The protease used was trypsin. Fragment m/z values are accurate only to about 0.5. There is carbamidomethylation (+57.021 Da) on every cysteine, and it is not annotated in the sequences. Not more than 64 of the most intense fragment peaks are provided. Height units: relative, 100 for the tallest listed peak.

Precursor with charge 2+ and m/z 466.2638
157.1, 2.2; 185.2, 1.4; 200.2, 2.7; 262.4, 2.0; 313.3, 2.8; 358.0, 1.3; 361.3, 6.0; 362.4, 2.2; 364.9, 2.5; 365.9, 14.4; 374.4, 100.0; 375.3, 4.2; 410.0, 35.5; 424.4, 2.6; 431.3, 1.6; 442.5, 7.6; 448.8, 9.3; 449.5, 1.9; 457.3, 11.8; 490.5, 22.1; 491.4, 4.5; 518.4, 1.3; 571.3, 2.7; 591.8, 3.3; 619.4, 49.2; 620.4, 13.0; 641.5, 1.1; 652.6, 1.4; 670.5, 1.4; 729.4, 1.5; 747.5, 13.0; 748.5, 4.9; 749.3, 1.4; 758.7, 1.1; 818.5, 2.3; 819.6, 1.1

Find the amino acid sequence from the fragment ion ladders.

Precursor (2+) at m/z 466.2638: neutral mass 930.513 Da.

y fragments, read from the C-terminus, starting with one water and one proton (19.018):
y2 262.4: +243.4 = a gap that may be D + K/Q, or E + N, or G + W, or R + S (this step gives no order)
y3 361.3: +98.9 = V
y4 490.5: +129.2 = E
y5 619.4: +128.9 = E
y6 747.5: +128.1 = K/Q
y7 818.5: +71.0 = A
Gap from the last y ion to MH+: 113.0 = L/I

For the b series, read from the N-terminus and start from a proton (1.007):
b2 185.2: +184.2 = a gap that may be A + L/I, or P + S (this step gives no order)
b3 313.3: +128.1 = K/Q
b4 442.5: +129.2 = E
b5 571.3: +128.8 = E
Last b ion to MH+ minus water: 342.2 = a gap that may be R + W (this step gives no order)

From these steps alone: LA(K/Q)EEV[243.4]. Each L may be isoleucine.

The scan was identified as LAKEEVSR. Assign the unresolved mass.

243.4 = SR (calculated 243.133)
Its calculated mass is 930.513 Da, and the precursor gives 930.513.

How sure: 99%
Fragment matches:
m/z 185.2: b2
m/z 262.4: y2
m/z 313.3: b3
m/z 361.3: y3
m/z 374.4: y6^2+
m/z 410.0: y7^2+
m/z 424.4: b4-18
m/z 442.5: b4
m/z 457.3: precursor-18^2+
m/z 490.5: y4
m/z 491.4: y4 isotope
m/z 571.3: b5
m/z 619.4: y5
m/z 620.4: y5 isotope
m/z 747.5: y6
m/z 748.5: y6 isotope
m/z 818.5: y7
m/z 819.6: y7 isotope